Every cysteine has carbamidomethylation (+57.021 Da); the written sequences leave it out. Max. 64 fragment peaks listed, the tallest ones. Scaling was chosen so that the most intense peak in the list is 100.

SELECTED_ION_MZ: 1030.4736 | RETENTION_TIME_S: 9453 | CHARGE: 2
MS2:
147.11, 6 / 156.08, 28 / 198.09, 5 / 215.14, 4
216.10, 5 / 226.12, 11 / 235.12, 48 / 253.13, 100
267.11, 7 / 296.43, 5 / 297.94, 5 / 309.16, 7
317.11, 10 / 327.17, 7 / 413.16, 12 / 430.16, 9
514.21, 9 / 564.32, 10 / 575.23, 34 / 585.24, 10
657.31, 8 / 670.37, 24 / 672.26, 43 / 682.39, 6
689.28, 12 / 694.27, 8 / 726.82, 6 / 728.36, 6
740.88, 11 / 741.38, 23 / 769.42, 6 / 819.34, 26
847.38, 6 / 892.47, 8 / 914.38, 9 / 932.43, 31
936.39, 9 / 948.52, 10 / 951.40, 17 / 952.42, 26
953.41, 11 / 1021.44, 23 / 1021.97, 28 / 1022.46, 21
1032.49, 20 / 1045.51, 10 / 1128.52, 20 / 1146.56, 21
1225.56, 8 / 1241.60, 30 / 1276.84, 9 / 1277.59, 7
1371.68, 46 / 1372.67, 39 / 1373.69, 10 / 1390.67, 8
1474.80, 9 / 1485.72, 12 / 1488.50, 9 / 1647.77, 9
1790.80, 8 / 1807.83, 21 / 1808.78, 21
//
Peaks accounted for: 156.08 [y1+] | 215.14 [internal TL] | 226.12 [b2-H2O+] | 235.12 [y2-H2O+] | 253.13 [y2+] | 309.16 [internal PQT-H2O] | 327.17 [internal PQT] | 413.16 [y3+] | 514.21 [y4+] | 575.23 [b5+] | 585.24 [y5+] | 672.26 [b6-NH3+] | 689.28 [b6+] | 819.34 [y7+] | 914.38 [b8+] | 932.43 [y8+] | 1021.97 [p-NH3++] | 1045.51 [y9+] | 1128.52 [b10+] | 1146.56 [y10+] | 1241.60 [b11+] | 1371.68 [y12+] | 1485.72 [y13+] | 1647.77 [b15+] | 1790.80 [b16-NH3+] | 1807.83 [b16+]
Suggested sequence: KDSEDNPQTLLFSATCPH
Conf.: 99%
PTMs: only the fixed ones | Formula: C87H134N24O32S | Order not fixed by the main ion series: K1-D5, P7-Q8, F12-S13

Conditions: Material from Homo sapiens was analysed. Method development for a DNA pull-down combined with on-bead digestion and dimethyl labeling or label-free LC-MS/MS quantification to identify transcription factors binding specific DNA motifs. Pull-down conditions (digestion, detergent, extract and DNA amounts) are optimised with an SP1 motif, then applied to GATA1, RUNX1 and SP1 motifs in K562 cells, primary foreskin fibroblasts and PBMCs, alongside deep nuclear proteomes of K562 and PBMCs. Conditions of this sample: strain: K562; treatment: none (nuclear proteome); extract: nuclear extract, FASP digest; method: label-free, SAX fractionation; fraction: SAX pH 8. Which fragmentation method? HCD.